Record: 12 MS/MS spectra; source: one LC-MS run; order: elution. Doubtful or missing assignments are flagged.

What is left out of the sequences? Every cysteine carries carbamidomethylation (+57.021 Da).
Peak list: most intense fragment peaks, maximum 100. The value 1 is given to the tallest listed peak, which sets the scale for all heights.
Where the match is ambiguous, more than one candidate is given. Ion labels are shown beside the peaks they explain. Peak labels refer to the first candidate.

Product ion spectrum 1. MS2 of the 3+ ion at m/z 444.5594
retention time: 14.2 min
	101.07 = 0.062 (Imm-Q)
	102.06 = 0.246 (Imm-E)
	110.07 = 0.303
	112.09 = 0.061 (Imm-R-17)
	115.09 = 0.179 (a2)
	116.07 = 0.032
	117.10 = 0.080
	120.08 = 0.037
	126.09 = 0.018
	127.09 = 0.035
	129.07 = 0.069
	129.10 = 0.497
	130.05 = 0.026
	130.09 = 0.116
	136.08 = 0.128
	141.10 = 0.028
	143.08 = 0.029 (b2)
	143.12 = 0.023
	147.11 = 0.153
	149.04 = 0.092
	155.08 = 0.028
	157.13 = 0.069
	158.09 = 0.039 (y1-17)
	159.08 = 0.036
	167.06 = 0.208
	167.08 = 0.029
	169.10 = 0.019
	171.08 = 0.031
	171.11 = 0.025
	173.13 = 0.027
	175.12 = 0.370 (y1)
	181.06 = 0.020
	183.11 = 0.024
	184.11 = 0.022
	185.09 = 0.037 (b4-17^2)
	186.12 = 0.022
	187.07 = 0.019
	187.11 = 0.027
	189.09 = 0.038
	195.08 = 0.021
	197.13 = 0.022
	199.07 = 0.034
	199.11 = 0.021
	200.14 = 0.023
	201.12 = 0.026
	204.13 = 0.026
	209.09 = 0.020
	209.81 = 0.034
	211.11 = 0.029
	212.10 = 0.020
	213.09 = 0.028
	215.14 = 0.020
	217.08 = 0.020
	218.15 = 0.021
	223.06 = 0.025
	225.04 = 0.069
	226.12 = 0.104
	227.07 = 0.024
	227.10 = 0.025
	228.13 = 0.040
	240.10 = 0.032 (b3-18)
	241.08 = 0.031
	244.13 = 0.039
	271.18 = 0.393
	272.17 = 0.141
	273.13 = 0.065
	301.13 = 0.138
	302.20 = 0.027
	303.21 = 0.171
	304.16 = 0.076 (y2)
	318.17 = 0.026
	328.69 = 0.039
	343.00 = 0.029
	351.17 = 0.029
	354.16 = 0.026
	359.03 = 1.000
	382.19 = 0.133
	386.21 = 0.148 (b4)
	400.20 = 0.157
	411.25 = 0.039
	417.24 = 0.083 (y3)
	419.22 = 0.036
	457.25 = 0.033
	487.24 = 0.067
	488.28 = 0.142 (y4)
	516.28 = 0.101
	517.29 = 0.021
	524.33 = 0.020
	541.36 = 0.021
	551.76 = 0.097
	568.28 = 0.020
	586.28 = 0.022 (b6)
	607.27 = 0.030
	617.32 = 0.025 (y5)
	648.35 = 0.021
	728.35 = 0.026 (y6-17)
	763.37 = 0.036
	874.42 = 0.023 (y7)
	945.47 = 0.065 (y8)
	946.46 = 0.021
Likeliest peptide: AADKAEQEALER via the M+1 peak
Chance of being right: 99%
PTMs: none; Chemical formula: C54H91N17O22; Calculated mass: 1329.6525 Da; Share of listed intensity explained: 22%; Bonds covered: 9 of 11

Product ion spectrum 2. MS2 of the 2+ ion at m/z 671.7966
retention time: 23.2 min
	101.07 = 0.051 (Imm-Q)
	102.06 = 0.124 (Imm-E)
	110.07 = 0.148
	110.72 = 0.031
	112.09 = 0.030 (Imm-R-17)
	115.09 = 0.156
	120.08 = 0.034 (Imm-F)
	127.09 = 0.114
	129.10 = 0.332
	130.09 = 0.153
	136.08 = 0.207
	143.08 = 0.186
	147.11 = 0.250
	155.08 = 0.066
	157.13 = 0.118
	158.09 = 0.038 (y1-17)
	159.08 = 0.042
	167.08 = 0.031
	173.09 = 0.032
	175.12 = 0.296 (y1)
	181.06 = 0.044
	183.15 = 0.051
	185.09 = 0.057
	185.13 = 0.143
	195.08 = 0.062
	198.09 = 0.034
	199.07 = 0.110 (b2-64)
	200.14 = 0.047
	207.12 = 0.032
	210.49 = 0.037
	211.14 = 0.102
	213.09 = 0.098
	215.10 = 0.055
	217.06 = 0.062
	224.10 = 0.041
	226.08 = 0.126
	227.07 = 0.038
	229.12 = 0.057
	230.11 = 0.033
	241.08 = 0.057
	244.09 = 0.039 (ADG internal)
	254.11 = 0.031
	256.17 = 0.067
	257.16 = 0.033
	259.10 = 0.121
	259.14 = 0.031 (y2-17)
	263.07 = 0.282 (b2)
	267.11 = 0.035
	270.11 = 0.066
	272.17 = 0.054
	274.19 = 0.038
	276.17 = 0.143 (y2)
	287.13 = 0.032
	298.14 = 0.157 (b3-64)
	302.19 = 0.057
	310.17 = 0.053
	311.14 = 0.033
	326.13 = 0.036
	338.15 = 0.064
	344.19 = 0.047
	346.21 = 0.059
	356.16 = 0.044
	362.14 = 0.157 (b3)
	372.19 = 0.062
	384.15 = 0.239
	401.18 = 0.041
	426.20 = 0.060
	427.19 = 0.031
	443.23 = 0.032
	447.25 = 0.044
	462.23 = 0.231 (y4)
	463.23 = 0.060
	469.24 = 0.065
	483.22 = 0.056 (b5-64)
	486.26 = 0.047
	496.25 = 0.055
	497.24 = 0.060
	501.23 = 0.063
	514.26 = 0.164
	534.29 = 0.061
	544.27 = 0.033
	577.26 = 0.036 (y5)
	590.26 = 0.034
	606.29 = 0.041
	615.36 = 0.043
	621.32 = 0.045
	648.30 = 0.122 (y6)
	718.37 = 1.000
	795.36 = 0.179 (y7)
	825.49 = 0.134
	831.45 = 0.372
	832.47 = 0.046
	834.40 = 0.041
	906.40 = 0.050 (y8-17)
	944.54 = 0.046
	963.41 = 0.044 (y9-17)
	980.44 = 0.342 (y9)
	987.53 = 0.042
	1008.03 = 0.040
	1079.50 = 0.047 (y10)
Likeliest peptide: M[Oxidation]DVGQFADGETR via the M+1 peak
Chance of being right: 99%
PTMs: oxidation on M1; Chemical formula: C54H84N16O22S; Calculated mass: 1340.5667 Da; Share of listed intensity explained: 27%; Bonds covered: 8 of 11

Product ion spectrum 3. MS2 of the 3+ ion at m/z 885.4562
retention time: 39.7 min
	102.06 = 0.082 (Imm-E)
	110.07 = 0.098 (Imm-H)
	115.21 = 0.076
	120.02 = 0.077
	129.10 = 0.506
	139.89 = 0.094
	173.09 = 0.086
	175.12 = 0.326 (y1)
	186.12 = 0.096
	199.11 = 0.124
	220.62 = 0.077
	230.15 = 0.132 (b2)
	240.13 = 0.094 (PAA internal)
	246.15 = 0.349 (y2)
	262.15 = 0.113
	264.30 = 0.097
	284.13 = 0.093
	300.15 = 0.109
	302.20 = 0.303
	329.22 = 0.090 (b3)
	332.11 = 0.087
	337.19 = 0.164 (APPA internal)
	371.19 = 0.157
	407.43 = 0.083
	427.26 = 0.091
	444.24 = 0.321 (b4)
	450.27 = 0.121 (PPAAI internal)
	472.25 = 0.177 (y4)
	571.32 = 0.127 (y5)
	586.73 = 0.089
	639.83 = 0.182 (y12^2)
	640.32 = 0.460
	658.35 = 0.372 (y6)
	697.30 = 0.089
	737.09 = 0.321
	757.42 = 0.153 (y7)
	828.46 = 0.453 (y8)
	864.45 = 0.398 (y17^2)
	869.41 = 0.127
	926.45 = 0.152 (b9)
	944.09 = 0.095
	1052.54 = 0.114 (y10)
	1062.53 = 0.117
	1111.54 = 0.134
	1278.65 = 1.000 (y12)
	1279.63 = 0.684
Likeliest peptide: TKVDPEGQAPPAAIPESHAVSVPEAR via the M+1 peak
Chance of being right: 99%
PTMs: none; Chemical formula: C115H185N33O39; Calculated mass: 2652.3507 Da; Share of listed intensity explained: 53%; Bonds covered: 13 of 25

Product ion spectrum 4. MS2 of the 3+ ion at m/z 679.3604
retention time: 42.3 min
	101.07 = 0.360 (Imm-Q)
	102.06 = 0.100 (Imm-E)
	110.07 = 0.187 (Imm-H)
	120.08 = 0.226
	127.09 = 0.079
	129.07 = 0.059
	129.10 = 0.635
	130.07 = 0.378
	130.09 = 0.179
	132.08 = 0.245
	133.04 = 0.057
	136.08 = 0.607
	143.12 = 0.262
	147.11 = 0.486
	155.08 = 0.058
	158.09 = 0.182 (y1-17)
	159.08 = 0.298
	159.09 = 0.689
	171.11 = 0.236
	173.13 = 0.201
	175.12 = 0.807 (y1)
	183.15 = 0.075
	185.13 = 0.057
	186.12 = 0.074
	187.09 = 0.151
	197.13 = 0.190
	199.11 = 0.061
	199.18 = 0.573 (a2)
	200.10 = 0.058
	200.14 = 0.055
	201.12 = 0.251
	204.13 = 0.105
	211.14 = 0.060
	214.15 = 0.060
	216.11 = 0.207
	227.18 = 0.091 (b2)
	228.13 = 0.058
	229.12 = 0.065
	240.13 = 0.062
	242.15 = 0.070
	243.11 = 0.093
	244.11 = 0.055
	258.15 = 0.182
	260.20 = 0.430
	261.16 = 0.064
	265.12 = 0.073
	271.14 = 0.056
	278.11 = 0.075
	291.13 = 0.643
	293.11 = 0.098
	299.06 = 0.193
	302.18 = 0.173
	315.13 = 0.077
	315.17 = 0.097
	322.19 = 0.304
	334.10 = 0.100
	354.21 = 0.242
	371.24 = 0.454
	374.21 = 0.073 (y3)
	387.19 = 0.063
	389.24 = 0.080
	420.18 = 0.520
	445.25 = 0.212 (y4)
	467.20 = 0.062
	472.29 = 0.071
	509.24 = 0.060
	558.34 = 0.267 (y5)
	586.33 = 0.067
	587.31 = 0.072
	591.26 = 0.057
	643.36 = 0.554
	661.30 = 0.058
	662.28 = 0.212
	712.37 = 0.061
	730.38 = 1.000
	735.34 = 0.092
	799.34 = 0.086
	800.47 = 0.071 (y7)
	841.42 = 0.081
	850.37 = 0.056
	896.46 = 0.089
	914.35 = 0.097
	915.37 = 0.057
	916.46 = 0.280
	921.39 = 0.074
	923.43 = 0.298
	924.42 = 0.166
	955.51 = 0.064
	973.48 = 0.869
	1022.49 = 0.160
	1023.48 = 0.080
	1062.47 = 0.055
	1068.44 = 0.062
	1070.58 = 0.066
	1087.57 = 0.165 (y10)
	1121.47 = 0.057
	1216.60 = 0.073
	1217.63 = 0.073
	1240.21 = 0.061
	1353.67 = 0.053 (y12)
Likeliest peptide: LIQAAANHEDTAEILAAQR via the M+1 peak
Chance of being right: 85%
PTMs: none; Chemical formula: C86H143N27O30; Calculated mass: 2034.0494 Da; Share of listed intensity explained: 17%; Bonds covered: 8 of 18

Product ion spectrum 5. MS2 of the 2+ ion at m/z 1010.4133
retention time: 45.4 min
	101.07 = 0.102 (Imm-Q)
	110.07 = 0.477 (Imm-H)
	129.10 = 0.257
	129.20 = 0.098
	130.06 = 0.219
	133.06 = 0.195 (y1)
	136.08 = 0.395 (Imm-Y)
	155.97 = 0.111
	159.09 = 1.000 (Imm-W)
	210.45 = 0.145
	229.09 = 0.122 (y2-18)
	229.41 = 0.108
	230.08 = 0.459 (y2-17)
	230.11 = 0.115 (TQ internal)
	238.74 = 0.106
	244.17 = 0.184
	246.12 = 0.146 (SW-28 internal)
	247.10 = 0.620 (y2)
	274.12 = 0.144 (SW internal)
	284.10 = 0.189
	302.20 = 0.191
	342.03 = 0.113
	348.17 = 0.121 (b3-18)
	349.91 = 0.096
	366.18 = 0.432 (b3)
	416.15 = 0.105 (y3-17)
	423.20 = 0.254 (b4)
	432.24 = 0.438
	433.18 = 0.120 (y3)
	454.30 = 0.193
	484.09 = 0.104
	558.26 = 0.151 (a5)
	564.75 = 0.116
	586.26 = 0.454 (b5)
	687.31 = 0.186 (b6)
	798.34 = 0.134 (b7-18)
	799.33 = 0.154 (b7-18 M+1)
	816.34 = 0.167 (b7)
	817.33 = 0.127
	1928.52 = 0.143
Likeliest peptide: DLHGYTETQM[Oxidation]YGSSWNN via the M+1 peak
Chance of being right: 99%
PTMs: oxidation on M10; Chemical formula: C86H119N23O32S; Calculated mass: 2017.8112 Da; Share of listed intensity explained: 67%; Bonds covered: 8 of 16

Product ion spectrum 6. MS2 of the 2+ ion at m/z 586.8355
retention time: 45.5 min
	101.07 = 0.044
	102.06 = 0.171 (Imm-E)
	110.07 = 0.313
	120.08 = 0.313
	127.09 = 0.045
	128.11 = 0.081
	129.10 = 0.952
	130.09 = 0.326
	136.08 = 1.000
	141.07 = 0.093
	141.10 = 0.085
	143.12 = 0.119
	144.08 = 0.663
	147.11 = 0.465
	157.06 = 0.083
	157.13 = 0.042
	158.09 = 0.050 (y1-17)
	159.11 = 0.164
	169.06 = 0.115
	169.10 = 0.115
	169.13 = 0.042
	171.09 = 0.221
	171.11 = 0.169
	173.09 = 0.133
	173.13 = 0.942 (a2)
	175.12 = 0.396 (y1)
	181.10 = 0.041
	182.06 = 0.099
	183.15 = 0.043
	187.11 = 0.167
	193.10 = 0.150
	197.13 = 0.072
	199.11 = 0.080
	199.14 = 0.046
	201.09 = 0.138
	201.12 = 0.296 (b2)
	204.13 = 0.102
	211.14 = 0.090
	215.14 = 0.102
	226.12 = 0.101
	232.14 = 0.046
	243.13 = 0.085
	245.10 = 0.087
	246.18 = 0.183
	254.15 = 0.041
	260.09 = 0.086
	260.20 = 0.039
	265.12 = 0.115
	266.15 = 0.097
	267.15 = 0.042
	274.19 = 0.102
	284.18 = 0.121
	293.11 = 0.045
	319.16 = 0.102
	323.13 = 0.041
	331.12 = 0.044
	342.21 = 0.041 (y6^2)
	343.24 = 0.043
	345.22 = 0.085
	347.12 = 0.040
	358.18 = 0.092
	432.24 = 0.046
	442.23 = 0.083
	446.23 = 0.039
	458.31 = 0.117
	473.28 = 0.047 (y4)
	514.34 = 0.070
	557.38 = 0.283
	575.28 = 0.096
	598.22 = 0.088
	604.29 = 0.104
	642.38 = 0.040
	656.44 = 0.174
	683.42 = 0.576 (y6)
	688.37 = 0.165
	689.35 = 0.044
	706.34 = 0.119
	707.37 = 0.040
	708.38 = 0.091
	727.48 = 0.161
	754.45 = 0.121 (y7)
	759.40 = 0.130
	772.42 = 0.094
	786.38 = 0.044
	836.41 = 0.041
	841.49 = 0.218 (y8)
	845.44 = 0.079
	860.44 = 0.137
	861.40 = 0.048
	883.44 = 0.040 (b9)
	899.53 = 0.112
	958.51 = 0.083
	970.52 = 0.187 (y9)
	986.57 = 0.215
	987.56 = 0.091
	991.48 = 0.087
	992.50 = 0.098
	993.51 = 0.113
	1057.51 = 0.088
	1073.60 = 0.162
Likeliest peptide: SIESAPLANIR via the M+2 peak
Chance of being right: 90%
PTMs: none; Chemical formula: C50H87N15O17; Calculated mass: 1169.6404 Da; Share of listed intensity explained: 21%; Bonds covered: 7 of 10

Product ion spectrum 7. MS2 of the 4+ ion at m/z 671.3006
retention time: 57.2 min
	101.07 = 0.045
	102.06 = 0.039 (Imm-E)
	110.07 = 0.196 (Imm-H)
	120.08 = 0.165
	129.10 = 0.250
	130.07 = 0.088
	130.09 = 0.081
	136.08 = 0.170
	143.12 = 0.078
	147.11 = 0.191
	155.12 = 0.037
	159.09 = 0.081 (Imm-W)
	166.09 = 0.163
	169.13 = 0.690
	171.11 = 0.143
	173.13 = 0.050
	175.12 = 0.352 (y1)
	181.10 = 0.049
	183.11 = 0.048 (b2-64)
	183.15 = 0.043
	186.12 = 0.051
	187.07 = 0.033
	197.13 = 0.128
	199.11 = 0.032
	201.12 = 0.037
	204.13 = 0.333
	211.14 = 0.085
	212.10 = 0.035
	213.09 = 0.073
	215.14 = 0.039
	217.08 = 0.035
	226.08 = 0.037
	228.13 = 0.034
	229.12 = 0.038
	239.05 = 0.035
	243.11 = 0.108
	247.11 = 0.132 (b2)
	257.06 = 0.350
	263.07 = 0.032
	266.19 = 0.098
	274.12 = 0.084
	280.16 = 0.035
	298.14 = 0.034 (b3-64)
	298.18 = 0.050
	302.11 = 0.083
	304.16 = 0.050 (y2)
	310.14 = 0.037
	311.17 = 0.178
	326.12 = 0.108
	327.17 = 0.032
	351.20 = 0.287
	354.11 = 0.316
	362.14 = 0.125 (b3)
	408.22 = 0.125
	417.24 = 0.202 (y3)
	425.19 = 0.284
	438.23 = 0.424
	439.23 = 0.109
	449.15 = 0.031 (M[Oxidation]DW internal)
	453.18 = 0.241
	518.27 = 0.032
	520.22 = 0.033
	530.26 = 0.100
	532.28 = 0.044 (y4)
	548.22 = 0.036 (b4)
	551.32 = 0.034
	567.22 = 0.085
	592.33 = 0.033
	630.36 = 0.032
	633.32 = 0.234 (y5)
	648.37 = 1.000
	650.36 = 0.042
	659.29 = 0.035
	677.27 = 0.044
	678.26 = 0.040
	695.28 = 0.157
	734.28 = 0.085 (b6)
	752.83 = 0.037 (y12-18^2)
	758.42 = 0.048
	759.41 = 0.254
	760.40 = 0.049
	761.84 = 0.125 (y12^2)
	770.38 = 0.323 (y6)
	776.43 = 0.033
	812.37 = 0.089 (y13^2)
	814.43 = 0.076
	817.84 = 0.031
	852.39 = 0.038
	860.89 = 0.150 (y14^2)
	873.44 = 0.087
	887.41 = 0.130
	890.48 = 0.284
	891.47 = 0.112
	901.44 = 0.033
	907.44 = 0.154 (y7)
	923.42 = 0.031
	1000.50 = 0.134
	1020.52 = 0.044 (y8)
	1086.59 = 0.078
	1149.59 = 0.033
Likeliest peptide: VM[Oxidation]DWGELNPTEEDELHHTDLER via the M+1 peak
Chance of being right: 98%
PTMs: oxidation on M2; Chemical formula: C113H169N31O43S; Calculated mass: 2680.1711 Da; Share of listed intensity explained: 22%; Bonds covered: 15 of 21

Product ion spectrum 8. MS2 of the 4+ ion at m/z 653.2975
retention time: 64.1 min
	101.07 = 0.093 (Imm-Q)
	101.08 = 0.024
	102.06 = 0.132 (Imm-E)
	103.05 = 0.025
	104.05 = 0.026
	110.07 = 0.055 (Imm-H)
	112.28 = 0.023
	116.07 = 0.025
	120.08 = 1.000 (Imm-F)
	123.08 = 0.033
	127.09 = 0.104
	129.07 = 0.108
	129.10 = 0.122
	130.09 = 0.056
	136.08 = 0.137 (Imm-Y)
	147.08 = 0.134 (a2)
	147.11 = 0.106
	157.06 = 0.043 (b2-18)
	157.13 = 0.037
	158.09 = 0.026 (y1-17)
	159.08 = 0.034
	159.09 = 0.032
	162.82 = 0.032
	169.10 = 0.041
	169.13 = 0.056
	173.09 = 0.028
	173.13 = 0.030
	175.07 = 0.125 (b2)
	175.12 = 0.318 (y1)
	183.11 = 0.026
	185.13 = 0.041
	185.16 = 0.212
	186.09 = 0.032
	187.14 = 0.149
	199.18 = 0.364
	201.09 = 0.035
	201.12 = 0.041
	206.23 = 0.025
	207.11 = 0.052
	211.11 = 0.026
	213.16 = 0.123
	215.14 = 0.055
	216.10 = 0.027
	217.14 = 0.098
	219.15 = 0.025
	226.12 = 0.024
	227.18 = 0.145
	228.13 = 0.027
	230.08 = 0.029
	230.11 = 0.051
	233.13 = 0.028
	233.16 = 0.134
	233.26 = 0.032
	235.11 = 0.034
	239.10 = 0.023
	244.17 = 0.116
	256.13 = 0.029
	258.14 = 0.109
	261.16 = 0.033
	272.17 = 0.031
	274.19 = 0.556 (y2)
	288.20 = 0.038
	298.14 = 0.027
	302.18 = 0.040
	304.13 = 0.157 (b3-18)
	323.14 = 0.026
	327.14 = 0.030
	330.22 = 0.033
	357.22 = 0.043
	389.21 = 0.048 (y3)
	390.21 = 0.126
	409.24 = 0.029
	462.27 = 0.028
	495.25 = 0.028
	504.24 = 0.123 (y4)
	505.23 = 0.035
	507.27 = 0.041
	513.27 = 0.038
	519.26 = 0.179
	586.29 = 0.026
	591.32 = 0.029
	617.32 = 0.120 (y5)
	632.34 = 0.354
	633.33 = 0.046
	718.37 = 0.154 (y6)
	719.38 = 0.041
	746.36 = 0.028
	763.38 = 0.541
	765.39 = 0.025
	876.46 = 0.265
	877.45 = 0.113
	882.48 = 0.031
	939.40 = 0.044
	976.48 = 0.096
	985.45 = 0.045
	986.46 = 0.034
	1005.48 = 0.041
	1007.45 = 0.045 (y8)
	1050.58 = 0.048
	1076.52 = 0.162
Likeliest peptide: SSFLSDADYHHLTQCETLDDVR via the M+1 peak
Chance of being right: 90%
PTMs: only the fixed ones; Chemical formula: C110H165N31O41S; Calculated mass: 2608.1500 Da; Share of listed intensity explained: 36%; Bonds covered: 8 of 21

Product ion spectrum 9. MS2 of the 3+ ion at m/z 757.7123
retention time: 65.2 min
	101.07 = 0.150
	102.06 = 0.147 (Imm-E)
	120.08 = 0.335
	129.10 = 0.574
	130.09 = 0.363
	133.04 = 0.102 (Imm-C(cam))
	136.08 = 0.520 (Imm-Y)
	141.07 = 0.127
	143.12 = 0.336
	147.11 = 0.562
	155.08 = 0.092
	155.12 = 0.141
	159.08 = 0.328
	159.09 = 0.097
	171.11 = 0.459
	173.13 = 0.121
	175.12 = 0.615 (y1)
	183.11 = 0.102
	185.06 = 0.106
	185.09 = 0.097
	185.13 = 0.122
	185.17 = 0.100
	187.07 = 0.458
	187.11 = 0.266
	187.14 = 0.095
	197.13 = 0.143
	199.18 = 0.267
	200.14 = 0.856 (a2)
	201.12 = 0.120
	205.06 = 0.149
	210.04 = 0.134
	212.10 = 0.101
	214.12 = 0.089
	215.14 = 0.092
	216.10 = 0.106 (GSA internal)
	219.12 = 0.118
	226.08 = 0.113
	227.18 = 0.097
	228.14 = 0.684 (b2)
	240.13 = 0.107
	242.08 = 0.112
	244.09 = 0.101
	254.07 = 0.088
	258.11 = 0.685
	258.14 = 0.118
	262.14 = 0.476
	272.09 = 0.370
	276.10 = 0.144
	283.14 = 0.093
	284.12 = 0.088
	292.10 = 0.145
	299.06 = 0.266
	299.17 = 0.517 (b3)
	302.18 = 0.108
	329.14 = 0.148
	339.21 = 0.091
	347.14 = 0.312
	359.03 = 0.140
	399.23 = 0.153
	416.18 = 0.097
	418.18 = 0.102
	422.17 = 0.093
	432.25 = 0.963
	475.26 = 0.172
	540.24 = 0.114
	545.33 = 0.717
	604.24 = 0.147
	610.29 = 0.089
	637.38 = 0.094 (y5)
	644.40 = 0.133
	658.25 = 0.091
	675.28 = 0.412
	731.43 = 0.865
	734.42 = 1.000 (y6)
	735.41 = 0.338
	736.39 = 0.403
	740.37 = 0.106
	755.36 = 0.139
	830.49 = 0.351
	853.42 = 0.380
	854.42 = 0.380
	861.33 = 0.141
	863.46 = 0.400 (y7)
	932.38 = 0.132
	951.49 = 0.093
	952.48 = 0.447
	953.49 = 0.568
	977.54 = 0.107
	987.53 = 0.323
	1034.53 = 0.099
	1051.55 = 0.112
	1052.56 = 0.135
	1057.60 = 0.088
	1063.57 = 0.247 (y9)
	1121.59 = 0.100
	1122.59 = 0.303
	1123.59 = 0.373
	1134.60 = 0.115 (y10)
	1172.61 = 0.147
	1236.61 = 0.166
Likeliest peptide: NIAVSSGSACTSASLEPSYVLR via the M+2 peak
Chance of being right: 90%
PTMs: only the fixed ones; Chemical formula: C95H157N27O35S; Calculated mass: 2268.1056 Da; Share of listed intensity explained: 22%; Bonds covered: 8 of 21

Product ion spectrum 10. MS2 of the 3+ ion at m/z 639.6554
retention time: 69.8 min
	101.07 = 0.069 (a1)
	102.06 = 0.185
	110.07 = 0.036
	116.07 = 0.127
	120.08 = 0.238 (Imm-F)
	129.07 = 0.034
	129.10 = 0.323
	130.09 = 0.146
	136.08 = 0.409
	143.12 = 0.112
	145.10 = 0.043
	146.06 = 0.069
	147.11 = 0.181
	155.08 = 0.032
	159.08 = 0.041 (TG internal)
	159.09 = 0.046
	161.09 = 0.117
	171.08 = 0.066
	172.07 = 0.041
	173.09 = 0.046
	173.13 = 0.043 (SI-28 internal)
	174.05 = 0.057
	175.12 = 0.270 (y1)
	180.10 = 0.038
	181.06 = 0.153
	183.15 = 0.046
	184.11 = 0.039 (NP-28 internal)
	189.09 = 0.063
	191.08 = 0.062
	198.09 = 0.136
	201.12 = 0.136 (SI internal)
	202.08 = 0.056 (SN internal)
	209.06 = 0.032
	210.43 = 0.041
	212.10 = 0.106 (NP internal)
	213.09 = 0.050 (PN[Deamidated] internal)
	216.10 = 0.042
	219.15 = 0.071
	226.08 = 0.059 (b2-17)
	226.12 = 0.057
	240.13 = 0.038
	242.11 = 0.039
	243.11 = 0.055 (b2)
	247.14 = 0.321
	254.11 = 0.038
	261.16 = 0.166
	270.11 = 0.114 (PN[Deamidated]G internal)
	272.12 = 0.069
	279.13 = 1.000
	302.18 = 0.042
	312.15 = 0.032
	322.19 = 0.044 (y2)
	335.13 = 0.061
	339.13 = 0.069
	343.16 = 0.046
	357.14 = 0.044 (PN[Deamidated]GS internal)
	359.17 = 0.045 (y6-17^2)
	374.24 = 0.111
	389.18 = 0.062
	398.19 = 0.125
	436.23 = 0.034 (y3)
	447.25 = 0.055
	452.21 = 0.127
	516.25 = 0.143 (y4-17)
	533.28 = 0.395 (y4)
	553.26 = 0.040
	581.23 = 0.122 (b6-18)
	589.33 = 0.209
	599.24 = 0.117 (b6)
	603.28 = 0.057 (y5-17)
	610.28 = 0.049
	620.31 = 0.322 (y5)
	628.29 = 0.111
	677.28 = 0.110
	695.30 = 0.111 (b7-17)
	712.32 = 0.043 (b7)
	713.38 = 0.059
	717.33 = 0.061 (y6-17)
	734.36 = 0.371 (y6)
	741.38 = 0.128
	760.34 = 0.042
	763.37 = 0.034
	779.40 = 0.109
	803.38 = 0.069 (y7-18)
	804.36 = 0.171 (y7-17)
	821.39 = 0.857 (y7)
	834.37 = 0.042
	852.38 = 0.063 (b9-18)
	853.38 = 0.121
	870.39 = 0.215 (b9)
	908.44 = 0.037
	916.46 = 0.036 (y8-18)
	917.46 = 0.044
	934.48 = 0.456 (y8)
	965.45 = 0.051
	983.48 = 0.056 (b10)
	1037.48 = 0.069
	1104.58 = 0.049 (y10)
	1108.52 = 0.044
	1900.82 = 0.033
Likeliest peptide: QNPN[Deamidated]GSITGIISNSPNFR
Chance of being right: 95%
PTMs: deamidation on N4; Chemical formula: C81H129N25O29; Calculated mass: 1915.9388 Da; Share of listed intensity explained: 44%; Bonds covered: 13 of 17

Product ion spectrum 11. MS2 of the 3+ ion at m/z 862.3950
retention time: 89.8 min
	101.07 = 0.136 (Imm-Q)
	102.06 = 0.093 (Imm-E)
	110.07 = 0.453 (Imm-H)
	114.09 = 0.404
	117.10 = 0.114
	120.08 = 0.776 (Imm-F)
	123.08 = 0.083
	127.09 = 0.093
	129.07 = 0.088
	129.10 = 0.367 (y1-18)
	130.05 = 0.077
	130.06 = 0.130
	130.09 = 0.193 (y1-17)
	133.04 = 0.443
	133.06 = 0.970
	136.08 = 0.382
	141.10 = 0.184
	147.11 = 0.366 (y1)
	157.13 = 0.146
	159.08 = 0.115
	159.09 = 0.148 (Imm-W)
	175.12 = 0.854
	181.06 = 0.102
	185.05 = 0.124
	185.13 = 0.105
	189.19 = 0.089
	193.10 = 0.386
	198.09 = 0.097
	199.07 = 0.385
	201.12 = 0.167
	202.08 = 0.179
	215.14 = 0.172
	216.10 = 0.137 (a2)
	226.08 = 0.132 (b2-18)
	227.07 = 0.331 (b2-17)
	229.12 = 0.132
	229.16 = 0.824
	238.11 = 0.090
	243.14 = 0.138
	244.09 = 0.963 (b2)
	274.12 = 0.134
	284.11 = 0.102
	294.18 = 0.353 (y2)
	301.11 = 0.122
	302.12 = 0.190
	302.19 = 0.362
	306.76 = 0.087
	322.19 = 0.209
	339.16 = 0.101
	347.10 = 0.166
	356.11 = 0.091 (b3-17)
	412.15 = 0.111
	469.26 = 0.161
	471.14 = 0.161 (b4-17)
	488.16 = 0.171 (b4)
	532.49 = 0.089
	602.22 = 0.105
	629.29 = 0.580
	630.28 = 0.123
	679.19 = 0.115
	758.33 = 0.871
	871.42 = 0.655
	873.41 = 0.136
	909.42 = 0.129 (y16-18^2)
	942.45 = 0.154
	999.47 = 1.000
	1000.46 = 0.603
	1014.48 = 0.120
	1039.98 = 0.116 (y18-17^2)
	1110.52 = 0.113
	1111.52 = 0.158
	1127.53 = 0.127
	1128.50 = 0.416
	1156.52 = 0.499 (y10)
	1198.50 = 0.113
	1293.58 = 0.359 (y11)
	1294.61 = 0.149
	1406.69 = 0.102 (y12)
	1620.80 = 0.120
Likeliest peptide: DQEDLFNTDVIHGSTTDWSQFK via the M+2 peak
Chance of being right: 90%
PTMs: none; Chemical formula: C113H163N29O41; Calculated mass: 2582.1561 Da; Share of listed intensity explained: 29%; Bonds covered: 7 of 21

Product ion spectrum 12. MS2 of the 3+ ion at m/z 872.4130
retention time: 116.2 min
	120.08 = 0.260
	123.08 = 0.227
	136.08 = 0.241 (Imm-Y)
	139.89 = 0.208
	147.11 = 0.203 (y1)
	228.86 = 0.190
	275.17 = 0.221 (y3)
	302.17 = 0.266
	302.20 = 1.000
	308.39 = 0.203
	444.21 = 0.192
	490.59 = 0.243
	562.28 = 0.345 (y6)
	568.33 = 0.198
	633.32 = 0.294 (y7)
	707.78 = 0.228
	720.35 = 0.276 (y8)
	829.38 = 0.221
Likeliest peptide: AEASDVATAIYDGADAIM[Oxidation]LSAESAAGK via the M+1 peak
Chance of being right: 60%

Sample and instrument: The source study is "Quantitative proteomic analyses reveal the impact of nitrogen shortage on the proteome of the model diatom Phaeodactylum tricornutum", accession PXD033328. The analysed material came from Phaeodactylum tricornutum. The peptides come from proteins digested with trypsin. Peptides were fragmented with HCD and the spectra were recorded on Q Exactive HF.